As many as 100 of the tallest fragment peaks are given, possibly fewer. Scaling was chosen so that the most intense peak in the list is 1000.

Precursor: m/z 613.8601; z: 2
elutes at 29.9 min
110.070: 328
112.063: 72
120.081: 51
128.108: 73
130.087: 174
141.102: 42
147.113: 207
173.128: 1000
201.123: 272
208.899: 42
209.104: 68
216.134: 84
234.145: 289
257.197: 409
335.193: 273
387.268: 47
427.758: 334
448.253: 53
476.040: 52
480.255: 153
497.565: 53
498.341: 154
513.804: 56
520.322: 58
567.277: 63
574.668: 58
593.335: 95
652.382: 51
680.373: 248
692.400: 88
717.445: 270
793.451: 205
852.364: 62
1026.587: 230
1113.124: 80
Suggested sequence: TVTAHGLIVTSK (99%)
Modified residues: none; Elemental formula: C54H95N15O17; Calculated mass: 1225.7030 Da; Matched intensity: 70%; Bond coverage: 8 of 11; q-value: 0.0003; From protein: Transcription elongation factor GreA (greA, S5ZYJ4); Residues: 729-740
Assigned peaks: 110.070 = Imm-H, 130.087 = y1-NH3, 147.113 = y1, 173.128 = a2, 201.123 = b2, 209.104 = internal AH, 216.134 = y2-H2O, 234.145 = y2, 335.193 = y3, 427.758 = y8(2+), 513.804 = y10(2+), 680.373 = b7, 717.445 = y7, 793.451 = b8, 1026.587 = y10

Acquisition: The sample: organism: Treponema pedis; material: cell pellet. Proteins were cut into peptides with trypsin. The data come from Q Exactive.